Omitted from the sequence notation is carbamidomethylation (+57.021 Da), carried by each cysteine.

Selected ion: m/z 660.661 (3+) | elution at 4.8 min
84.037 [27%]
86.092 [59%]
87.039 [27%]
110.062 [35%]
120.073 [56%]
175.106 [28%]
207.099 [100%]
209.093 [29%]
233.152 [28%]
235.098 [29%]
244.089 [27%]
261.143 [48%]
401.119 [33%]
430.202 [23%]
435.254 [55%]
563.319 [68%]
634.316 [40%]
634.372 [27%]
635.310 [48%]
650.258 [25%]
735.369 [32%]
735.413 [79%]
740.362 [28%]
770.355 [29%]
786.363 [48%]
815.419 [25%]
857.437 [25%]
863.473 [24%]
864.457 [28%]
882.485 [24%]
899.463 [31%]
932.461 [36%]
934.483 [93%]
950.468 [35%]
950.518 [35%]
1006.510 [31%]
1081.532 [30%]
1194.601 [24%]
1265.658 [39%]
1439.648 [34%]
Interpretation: SFTEIHALMSQTAQLFR
Estimated confidence: 45%
Alternatives: SFTEIHALMSQTAQIFR - 45%
The I/L forms fit the peaks equally well.
Observed mass: 1978.961 Da
Annotation for the leading candidate:
y5: 634.372
y6: 735.413
y7: 863.473
y8: 950.518
y9: 1081.532
y11: 1265.658
b7: 786.363
b8: 899.463
y15-18(2+): 864.457

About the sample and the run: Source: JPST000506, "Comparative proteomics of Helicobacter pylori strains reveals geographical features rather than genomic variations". The sample: organism: Helicobacter pylori. Protease for the digest: trypsin.